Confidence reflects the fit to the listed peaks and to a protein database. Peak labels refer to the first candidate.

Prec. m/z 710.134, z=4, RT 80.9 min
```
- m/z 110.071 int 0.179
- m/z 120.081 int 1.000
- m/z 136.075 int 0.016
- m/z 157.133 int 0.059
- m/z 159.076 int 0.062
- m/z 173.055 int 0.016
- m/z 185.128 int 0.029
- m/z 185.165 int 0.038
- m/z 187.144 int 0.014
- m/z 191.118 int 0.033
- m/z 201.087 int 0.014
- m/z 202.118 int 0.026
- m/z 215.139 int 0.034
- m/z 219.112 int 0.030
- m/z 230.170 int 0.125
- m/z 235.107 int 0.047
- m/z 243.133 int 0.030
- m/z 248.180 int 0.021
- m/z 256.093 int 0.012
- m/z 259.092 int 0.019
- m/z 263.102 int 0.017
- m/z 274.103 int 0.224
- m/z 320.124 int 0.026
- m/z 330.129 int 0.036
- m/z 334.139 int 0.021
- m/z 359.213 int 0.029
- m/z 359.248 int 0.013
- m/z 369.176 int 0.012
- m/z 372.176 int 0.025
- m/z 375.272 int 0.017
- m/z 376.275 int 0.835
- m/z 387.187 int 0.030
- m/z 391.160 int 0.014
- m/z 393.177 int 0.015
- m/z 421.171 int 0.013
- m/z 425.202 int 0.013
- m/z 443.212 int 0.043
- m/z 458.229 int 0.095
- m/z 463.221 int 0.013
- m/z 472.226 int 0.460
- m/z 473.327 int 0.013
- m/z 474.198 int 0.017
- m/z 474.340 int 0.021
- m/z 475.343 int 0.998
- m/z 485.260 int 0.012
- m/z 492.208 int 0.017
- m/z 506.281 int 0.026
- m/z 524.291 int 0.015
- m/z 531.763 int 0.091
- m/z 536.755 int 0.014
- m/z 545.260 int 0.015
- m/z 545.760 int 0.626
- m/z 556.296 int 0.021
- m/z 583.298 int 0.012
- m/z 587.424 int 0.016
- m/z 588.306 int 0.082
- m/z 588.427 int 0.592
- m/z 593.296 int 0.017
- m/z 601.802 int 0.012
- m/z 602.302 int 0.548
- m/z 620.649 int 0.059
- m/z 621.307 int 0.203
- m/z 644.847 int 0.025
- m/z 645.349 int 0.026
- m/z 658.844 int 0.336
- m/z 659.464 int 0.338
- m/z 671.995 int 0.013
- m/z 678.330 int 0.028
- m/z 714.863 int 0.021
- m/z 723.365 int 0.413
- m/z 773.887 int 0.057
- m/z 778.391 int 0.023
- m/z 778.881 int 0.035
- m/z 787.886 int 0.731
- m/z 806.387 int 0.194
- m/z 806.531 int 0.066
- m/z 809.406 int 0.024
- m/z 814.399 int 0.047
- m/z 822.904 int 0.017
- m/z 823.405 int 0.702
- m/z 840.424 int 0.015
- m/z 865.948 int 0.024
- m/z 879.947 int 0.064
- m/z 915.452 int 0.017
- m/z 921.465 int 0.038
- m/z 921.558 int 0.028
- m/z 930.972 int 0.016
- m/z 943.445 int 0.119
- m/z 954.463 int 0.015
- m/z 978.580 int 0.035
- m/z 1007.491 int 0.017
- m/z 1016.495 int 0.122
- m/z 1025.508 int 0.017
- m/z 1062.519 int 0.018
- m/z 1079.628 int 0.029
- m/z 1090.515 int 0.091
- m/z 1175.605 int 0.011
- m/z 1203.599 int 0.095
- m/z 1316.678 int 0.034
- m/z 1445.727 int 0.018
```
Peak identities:
- Imm-H, 110.071
- Imm-F, 120.081
- int. AI-CO, 157.133
- int. TG, 159.076
- int. N(deam)G, 173.055
- int. AI, 185.128
- int. IT-CO, 187.144
- int. FA-CO, 191.118
- int. EA, 201.087
- int. IT, 215.139
- int. FA, 219.112
- tag ion, 230.170
- int. FN(deam)-CO, 235.107
- int. LE, 243.133
- int. TGD-H2O, 256.093
- int. EE, 259.092
- int. FN(deam), 263.102
- int. TGD, 274.103
- int. FN(deam)G, 320.124
- int. EEA, 330.129
- int. DFA, 334.139
- b1, 359.213
- y1-NH3, 359.248
- int. LEE, 372.176
- y1, 376.275
- int. ITGD, 387.187
- int. GDFA, 391.160
- int. TGDF, 421.171
- int. LEEA, 443.212
- b6-H2O 2+, 463.221
- b6 2+, 472.226
- y2, 475.343
- int. ILEE, 485.260
- b2, 506.281
- b7-H2O 2+, 536.755
- b7 2+, 545.760
- y3, 588.427
- b8-H2O 2+, 593.296
- b8 2+, 602.302
- b3, 621.307
- b9 2+, 658.844
- y4, 659.464
- b4, 678.330
- b10 2+, 723.365
- a5, 778.391
- b11-H2O 2+, 778.881
- b11 2+, 787.886
- b5, 806.387
- y5, 806.531
- b12-H2O 2+, 814.399
- b12 2+, 823.405
- b13 2+, 879.947
- a6, 915.452
- b14-H2O 2+, 921.465
- y6, 921.558
- b6, 943.445
- y7, 978.580
- b16-H2O 2+, 1007.491
- b16 2+, 1016.495
- a7, 1062.519
- y8, 1079.628
- b7, 1090.515
- a8, 1175.605
- b8, 1203.599
- b9, 1316.678
- b10, 1445.727
Peptide call: (tmt)-EFN(deam)GQHFILEEAITGDFALVK(tmt)
Conf.: 0.99
PTMs: a TMT 6/10/11-plex tag on the N-terminus, deamidation on N3 and a TMT 6/10/11-plex tag on K21 | Theoretical neutral mass: 2836.5053 Da | Explained intensity: 92% | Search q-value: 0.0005 | Source protein: Succinyl-CoA:3-ketoacid coenzyme A transferase 1, mitochondrial (Oxct1, Q9D0K2) | Residues: 191-211 | Species: Mus musculus | Precursor neutral mass: 2836.507 Da | Order taken from the database: none

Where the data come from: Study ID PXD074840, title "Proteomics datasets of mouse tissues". Source species: Mus musculus. Sample details: strain: C57BL/6N; sex: male and female mixed in TMT set. Protein cleavage by trypsin. Note that the data were acquired on Orbitrap Exploris 240 with HCD fragmentation.